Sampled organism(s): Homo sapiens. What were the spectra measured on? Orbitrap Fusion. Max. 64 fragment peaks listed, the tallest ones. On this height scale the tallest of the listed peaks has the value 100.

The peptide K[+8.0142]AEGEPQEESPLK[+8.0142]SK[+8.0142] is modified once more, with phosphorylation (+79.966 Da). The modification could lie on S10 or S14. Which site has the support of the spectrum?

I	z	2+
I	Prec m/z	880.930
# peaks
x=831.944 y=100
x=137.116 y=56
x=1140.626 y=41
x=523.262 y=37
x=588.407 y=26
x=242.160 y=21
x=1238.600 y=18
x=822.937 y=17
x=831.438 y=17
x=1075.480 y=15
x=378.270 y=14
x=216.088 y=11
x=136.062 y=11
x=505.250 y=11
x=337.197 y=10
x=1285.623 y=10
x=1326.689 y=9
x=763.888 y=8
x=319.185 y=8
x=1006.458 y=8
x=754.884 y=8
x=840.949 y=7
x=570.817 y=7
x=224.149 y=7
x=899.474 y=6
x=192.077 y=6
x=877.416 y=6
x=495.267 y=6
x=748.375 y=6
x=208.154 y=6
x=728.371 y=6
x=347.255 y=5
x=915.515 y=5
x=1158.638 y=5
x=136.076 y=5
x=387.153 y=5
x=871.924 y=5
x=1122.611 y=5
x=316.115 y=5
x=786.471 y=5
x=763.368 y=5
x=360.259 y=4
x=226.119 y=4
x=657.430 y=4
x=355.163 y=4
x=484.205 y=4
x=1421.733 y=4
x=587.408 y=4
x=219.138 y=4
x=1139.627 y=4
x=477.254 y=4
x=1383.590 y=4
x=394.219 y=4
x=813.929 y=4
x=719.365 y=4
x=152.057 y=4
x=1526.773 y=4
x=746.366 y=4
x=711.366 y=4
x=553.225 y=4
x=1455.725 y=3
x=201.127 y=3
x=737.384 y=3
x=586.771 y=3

Modification at S10 explains y2+ at 242.160, y3+ at 378.270 and y5+ at 588.407; modification at S14 does not. K[+8.0142]AEGEPQEES[+79.9663]PLK[+8.0142]SK[+8.0142], modified at S10.

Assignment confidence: 0.99
Peak labels: y1-H2O+ = 137.12 | b2+ = 208.15 | y2-H2O+ = 224.15 | internal-PQ = 226.12 | y2+ = 242.16 | internal-EGE = 316.12 | b3-H2O+ = 319.19 | b3+ = 337.20 | internal-PLK[+8.0142] = 347.26 | internal-EPQ = 355.16 | y3-H2O+ = 360.26 | y3+ = 378.27 | internal-QEE = 387.15 | b4+ = 394.22 | internal-EPQE = 484.21 | a5+ = 495.27 | b5-H2O+ = 505.25 | b5+ = 523.26 | y10-H3PO4++ = 570.82 | b11-H3PO4++ = 586.77 | y5+ = 588.41 | y6-H3PO4+ = 657.43 | b13-H3PO4++ = 711.37 | y13-H3PO4++ = 728.37 | b7+ = 748.38 | b14-H3PO4++ = 754.88 | y14-H3PO4++ = 763.89 | y7-H3PO4+ = 786.47 | p-H3PO4++ = 831.94 | p-H2O++ = 871.92 | b8+ = 877.42 | y8-H3PO4+ = 915.52 | b9+ = 1006.46 | b10-H3PO4+ = 1075.48 | y10-H3PO4+ = 1140.63 | y10+ = 1238.60 | b12-H3PO4+ = 1285.62 | y12-H3PO4+ = 1326.69 | b12+ = 1383.59 | b13-H3PO4+ = 1421.73 | y13-H3PO4+ = 1455.73 | y14-H3PO4+ = 1526.77